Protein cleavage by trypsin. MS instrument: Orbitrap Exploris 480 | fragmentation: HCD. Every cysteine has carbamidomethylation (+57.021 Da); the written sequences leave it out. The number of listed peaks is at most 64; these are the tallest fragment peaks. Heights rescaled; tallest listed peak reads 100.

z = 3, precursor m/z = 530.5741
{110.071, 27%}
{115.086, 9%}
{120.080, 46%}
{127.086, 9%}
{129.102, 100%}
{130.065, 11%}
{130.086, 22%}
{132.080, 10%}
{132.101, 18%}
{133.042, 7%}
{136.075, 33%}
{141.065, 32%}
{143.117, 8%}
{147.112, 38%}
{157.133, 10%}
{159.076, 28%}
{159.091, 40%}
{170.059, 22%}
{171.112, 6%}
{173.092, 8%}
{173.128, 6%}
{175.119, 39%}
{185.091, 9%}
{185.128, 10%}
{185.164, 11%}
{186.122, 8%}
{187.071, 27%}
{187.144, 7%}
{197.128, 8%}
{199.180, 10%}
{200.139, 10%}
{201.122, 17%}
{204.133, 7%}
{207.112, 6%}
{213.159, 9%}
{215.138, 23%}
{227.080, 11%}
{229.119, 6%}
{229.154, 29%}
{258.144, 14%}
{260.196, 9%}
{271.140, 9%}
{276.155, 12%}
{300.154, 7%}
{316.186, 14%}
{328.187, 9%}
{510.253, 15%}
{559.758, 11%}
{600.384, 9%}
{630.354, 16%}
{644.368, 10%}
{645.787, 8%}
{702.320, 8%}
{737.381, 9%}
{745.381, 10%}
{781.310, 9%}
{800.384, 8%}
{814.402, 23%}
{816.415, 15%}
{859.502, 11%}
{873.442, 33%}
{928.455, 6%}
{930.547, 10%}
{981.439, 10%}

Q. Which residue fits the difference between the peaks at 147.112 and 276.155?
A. Gap 129.043: glutamate (E), residue mass 129.043.

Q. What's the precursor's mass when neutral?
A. 1588.700 Da, which is the difference m/z − 1.00728 multiplied by 3.

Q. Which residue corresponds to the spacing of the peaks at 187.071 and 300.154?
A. The interval measures 113.083 and matches leucine or isoleucine (L/I), residue mass 113.084.

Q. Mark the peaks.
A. 110.071 [H immonium], 120.080 [F immonium], 129.102 [y(1)-H2O+], 130.086 [y(1)-NH3+], 147.112 [y(1)+], 159.076 [a(2)+], 187.071 [b(2)+], 258.144 [y(2)-H2O+], 276.155 [y(2)+], 300.154 [b(3)+], 510.253 [y(4)+], 559.758 [y(9)++], 645.787 [y(11)++], 702.320 [y(12)++], 737.381 [y(6)+]

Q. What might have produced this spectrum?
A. ADLGDHDENISFEK - 99%

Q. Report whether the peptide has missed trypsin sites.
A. None.